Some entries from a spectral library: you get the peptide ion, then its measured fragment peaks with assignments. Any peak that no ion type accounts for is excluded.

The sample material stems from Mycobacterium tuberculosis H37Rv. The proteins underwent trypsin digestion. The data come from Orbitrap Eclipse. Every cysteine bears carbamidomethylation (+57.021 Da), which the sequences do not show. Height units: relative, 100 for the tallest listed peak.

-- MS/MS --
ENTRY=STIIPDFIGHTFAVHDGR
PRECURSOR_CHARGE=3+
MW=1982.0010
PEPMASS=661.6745
m/z (Th)|rel_int|Annotation
110.071|10|immonium H
120.081|64|immonium F
175.119|23|y1
189.087|12|b2
213.087|15|PD internal
232.141|25|y2
284.161|66|b3-H2O
302.172|16|b3
360.156|26|PDF internal
443.221|34|y8-NH3++
484.228|11|y4
520.255|8|y9++
583.294|11|y5
605.306|11|y11++
654.336|9|y6
678.844|21|y12++
736.358|8|y13++
775.881|18|y14-H2O++
784.887|100|y14++
801.400|15|y7
841.426|18|y15++
902.451|25|y8
1039.508|16|y9
1096.532|37|y10
1209.610|15|y11
Match probability: 0.99

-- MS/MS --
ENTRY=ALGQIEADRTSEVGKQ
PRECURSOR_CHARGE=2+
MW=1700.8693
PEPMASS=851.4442
m/z (Th)|rel_int|Annotation
130.049|17|y1-NH3
147.076|35|y1
157.133|77|a2
185.128|53|b2
186.086|28|GQ internal
186.123|85|GK internal
242.150|12|b3
275.171|31|y2
285.193|12|VGK internal
299.171|21|LGQ internal
332.192|65|y3
353.184|7|b4-NH3
370.208|51|b4
431.261|25|y4
455.295|9|a5
483.297|10|b5
759.381|35|y14++
842.434|25|precursor-H2O++
842.932|49|precursor-NH3++
904.481|27|y8
954.497|10|b9
1019.507|23|y9
1073.519|56|y10-NH3
1090.547|42|y10
1142.568|14|b11
1201.583|12|y11-H2O
1202.561|11|y11-NH3
1219.588|91|y11
1271.620|100|b12
1332.666|48|y12
1370.688|49|b13
1371.683|49|b13 isotope
1399.705|11|a14
1427.702|41|b14
Match probability: 0.99

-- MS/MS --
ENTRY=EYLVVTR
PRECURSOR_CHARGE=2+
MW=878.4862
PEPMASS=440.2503
m/z (Th)|rel_int|Annotation
136.076|72|immonium Y
158.093|26|y1-NH3
175.119|86|y1
259.141|23|y2-NH3
265.119|68|a2
275.103|8|b2-H2O
276.167|28|y2
293.114|10|b2
358.208|9|y3-NH3
375.236|100|y3
388.188|9|b3-H2O
474.305|95|y4
587.389|74|y5
Match probability: 0.99

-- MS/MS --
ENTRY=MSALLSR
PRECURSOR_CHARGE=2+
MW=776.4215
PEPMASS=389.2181
m/z (Th)|rel_int|Annotation
158.092|32|y1-NH3
175.119|100|y1
191.085|23|a2
201.069|17|b2-H2O
245.125|20|y2-NH3
262.152|21|y2
272.107|12|b3-H2O
272.162|16|SAL internal
358.209|11|y3-NH3
375.236|25|y3
488.321|31|y4
559.360|44|y5
628.381|7|y6-H2O
646.393|75|y6
Match probability: 0.99